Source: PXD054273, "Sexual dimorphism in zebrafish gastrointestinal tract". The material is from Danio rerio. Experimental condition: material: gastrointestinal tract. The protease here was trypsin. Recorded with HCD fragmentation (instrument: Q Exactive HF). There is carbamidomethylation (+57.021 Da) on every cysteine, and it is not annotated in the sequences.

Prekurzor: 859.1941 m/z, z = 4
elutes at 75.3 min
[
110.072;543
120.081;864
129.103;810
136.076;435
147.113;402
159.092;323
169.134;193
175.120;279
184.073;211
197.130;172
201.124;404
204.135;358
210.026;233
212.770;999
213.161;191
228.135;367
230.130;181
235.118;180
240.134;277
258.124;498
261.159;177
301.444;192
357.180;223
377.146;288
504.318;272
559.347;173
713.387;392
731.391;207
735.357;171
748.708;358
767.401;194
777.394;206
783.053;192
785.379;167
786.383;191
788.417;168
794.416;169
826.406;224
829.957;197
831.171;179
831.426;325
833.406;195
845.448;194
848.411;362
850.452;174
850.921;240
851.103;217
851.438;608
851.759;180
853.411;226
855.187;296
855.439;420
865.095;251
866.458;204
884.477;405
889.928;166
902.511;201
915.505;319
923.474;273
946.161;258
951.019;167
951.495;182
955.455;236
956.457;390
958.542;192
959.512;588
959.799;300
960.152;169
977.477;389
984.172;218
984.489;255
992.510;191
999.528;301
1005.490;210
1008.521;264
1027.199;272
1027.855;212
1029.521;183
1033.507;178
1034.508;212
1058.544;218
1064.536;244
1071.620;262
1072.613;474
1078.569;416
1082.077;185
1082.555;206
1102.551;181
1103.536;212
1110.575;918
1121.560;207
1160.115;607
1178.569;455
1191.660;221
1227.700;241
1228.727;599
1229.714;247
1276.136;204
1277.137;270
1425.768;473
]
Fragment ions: 147.11 y1 | 204.14 y2 | 559.35 y5 | 731.39 y7 | 915.51 y9 | 1078.57 y10 | 1191.66 y11 | 1425.77 y13 | 713.39 y13(2+) | 1276.14 y23(2+) | 851.10 y23(3+) | 228.14 b2 | 357.18 b3 | 955.46 b17(2+) | 129.10 y1-H2O | 767.40 b7-NH3 | 866.46 b8-NH3 | 889.93 b16-NH3(2+) | 110.07 immonium H | 136.08 immonium Y | 851.44 y23(3+) 13C
First choice: INEKNGKVPVNDEEQTNVPHIYAIGDILEGK, probability 0.90
Modifications: none | Error: -1.5 ppm | Matched intensity: 24% | Backbone bonds with an ion: 12 of 30 | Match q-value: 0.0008 | Source protein: thioredoxin-disulfide reductase (NADPH) (txnrd3, A0A8M1PCD1) | Protein positions: 412-442 | Protein's organism: Danio rerio | Observed mass: 3432.747 Da